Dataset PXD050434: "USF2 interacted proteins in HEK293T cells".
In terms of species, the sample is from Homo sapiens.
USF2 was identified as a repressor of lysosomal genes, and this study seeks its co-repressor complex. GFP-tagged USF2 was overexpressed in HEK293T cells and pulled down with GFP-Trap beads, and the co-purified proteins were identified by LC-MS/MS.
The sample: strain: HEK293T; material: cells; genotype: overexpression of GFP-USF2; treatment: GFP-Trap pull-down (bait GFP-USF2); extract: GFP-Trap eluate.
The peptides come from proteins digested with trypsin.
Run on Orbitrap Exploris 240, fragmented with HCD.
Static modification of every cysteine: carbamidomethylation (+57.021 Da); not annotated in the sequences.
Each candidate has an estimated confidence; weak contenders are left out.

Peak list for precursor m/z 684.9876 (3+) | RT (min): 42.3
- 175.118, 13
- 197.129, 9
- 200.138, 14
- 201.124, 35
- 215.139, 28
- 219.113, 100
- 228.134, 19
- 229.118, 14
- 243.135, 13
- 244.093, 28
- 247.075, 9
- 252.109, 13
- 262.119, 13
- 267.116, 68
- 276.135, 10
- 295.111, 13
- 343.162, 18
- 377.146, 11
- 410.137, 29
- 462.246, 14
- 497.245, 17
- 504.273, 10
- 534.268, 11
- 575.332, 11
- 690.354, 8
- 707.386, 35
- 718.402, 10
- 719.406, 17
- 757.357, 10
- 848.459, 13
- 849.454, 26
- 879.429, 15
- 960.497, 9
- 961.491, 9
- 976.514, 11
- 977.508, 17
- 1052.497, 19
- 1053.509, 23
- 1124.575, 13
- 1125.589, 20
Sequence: YMDINFDFKGDPIGGHIN (prob. 90%)
Modified residues: none
Mass error: -0.1 ppm
Share of listed intensity explained: 40%
Cleavages seen: 6 of 17
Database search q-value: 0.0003
Residues the ladder does not order: Y1-M2, I4-F8, G10-D11, P12-I13, G14-N18
Peak assignments: 497.245 [y5], 707.386 [y7], 879.429 [y9], 504.273 [y10++], 295.111 [b2], 410.137 [b3], 228.134 [y2-H2O], 229.118 [y2-NH3], 690.354 [y7-NH3], 757.357 [y14-NH3++], 267.116 [a2], 252.109 [GGH internal], 343.162 [DIN internal], 377.146 [NFD internal], 462.246 [PIGGH internal], 575.332 [PIGGHI internal]